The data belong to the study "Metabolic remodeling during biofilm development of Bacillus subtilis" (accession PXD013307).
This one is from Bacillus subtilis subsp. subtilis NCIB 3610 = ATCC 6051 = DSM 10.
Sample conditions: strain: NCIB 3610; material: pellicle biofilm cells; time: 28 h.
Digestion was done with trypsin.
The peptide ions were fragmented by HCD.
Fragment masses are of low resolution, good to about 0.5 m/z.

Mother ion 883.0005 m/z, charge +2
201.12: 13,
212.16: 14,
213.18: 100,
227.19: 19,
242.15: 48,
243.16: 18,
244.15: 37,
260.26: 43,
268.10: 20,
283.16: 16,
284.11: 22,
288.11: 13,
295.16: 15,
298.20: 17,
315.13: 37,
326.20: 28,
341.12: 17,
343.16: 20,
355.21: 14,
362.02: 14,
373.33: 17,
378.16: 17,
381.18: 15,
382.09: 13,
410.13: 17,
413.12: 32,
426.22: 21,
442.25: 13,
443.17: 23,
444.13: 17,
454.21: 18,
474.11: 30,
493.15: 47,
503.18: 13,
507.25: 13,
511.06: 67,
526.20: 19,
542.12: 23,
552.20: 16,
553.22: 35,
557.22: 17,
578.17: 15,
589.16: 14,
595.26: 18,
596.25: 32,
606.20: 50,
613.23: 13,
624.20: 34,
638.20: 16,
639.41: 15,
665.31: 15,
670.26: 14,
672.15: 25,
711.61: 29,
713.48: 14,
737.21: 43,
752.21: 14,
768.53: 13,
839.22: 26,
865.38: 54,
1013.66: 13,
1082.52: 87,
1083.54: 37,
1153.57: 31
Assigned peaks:
  213.18 b2
  244.15 y2
  298.20 a3
  315.13 y3
  326.20 b3
  426.22 a4 or y4-H2O
  454.21 b4
  493.15 y8^2 or b5-H2O
  557.22 y5
  595.26 b6-NH3
  665.31 b7-H2O
  670.26 y6
  1082.52 y9
  1083.54 y9 iso1
  1153.57 y10
Sequence: LVLQGTAPEWLLEAPK (confidence 99%)
Calculated mass: 1763.9822 Da | Precursor error: +2.4 ppm | Share of listed intensity explained: 32% | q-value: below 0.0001